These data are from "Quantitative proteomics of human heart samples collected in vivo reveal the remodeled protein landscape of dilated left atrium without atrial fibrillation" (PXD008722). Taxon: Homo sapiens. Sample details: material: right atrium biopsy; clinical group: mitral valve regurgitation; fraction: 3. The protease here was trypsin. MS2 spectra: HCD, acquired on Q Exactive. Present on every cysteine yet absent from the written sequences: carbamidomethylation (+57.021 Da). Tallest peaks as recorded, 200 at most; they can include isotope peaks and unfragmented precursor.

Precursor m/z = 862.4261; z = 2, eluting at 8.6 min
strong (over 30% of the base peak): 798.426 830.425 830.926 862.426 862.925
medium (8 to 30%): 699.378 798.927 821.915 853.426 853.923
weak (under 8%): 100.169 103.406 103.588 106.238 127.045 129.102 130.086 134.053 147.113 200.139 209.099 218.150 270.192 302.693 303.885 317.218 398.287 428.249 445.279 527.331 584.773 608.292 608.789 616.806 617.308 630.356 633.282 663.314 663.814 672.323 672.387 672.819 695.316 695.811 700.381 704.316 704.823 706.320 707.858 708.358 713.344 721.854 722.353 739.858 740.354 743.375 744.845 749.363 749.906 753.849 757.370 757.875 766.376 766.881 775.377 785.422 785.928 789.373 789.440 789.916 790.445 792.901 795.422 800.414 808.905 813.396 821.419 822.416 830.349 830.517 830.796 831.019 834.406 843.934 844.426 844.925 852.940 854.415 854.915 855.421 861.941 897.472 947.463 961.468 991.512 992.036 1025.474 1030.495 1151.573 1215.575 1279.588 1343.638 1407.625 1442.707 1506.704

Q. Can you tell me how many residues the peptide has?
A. Length: 15 residues.

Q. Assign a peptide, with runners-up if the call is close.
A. RLKEGDTM[Oxidation]M[Oxidation]GQQVAK - 99%

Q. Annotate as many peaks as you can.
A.
y_1 147.11
y_2 218.15
y_3 317.22
y_4 445.28
y_6 630.36
y_9 1025.47
b_2 270.19
b_3 398.29
b_4 527.33
b_6 699.38
b_8 947.46
b_11 1279.59
b_12 1407.63
b_12(2+) 704.32
b_13 1506.70
b_13(2+) 753.85
b_14(2+) 789.37
y_1-H2O 129.10
y_1-NH3 130.09
y_2-H2O 200.14
y_4-NH3 428.25
y_14-H2O(2+) 775.38
b_9-CH4SO 1030.50
b_11-CH4SO 1215.58
b_12-CH4SO 1343.64
b_12-H2O(2+) 695.32
b_12-NH3(2+) 695.81
b_13-CH4SO 1442.71
b_13-H2O(2+) 744.85
precursor-CH4SO(2+) 830.43
precursor-H2O(2+) 853.43
precursor(2+) 862.43
b_6 13C 700.38
b_12(2+) 13C 704.82
precursor-CH4SO(2+) 13C 830.93
precursor-H2O(2+) 13C 853.92
precursor(2+) 13C 862.93

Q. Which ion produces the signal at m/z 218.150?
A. The peak at m/z 218.150 is y_2: the last 2 residues (AK), charge 1+.

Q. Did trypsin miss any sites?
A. Yes; the enzyme missed 2, after R1 and K3.

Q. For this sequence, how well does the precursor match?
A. The computed m/z is 862.4269; the error is therefore -1.0 ppm.